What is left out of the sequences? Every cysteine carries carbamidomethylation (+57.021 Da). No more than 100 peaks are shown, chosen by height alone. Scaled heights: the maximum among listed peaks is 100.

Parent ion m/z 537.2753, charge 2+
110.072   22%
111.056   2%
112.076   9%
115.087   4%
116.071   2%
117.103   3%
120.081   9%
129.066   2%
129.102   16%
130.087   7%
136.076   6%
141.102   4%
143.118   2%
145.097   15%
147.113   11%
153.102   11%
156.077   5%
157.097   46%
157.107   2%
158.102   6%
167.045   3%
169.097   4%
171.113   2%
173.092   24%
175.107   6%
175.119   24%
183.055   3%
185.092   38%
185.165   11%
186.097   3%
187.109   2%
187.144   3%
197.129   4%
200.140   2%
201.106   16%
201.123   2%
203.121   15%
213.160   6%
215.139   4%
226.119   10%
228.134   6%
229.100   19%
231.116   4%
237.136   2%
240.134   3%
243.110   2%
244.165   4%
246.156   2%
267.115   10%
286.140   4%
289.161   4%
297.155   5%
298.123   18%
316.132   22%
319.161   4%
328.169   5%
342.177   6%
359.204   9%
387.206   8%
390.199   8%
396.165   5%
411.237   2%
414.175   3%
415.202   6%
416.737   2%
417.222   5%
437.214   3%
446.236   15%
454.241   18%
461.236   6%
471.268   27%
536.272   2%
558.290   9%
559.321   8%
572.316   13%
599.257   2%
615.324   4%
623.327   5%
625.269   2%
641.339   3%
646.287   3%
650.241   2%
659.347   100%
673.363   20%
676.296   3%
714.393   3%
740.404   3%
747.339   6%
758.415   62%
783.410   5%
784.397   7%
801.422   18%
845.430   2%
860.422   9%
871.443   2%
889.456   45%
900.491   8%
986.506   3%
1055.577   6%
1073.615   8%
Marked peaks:
y1 +R	175.119
y2 +A	246.156
y4 +PQ	471.268
y5 +T	572.316
y6 +S	659.347
y7 +V	758.415
y8 +M	889.456
y9 +P	986.506
b2 +SP	185.092
b3 +M	316.132
b4 +V	415.202
y1-18	157.107
y4-17	454.241
y6-18	641.339
y7-18	740.404
y8-18	871.443
b3-18	298.123
a2	157.097
a4	387.206
internal VS-18	169.097
internal VS	187.109
internal PM-28	201.106
internal MV-28	203.121
internal PQ	226.119
internal PM	229.100
internal MV	231.116
internal STP	286.140
internal PQA	297.155
internal PMV	328.169
a2 isotope	158.102
b2 isotope	186.097
Candidate: SPMVSTPQAR
How sure: confident, 99%
Formula: C44H76N14O15S; Calculated mass: 1072.5335 Da; Matched intensity: 55%

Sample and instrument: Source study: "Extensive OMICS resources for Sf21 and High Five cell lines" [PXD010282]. Organisms in this study: Spodoptera frugiperda and Trichoplusia ni. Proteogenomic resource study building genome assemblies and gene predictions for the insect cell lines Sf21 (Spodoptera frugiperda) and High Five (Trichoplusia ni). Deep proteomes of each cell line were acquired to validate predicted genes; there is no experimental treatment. Experimental condition: strain: Sf21; material: cells; extract: tryptic peptides, high pH reversed-phase prefractionated; method: MaxQuant Andromeda peak list, HCD FTMS. Digestion of the proteins employed trypsin. These are deconvoluted peaks, so an ion of higher charge, the precursor included, can appear at its 1+ m/z.